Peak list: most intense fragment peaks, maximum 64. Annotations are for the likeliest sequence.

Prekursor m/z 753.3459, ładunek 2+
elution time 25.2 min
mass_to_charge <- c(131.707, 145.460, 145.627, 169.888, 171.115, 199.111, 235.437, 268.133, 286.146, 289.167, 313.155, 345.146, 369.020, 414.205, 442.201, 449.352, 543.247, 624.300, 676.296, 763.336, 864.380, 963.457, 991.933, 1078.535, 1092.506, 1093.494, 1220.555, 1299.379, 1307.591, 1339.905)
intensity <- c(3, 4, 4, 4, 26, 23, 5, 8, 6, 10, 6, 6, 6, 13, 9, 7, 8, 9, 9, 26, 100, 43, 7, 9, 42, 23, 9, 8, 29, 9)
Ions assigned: 289.167 (y2 +NR) | 676.296 (y5 +EEE) | 763.336 (y6 +S) | 864.380 (y7 +T) | 963.457 (y8 +V) | 1092.506 (y9 +E) | 1220.555 (y10 +Q) | 1307.591 (y11 +S) | 199.111 (b2 +TP) | 286.146 (b3 +S) | 414.205 (b4 +Q) | 543.247 (b5 +E) | 268.133 (b3-H2O) | 624.300 (b6-H2O) | 171.115 (a2) | 313.155 (int. PSQ) | 345.146 (int. SQE) | 442.201 (int. PSQE)
Candidate peptides:
#1 TPSQEVTSEEENR | 99%
Formula: C59H96N18O28
Backbone bonds with an ion: 8 of 12
Protein match: Transcription factor E2F1 (E2F1, Q01094)
Position in protein: 311-323
Precursor neutral mass: 1504.677 Da

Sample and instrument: Species of origin: Homo sapiens. Digestion protease: trypsin. Method used for fragmentation: HCD.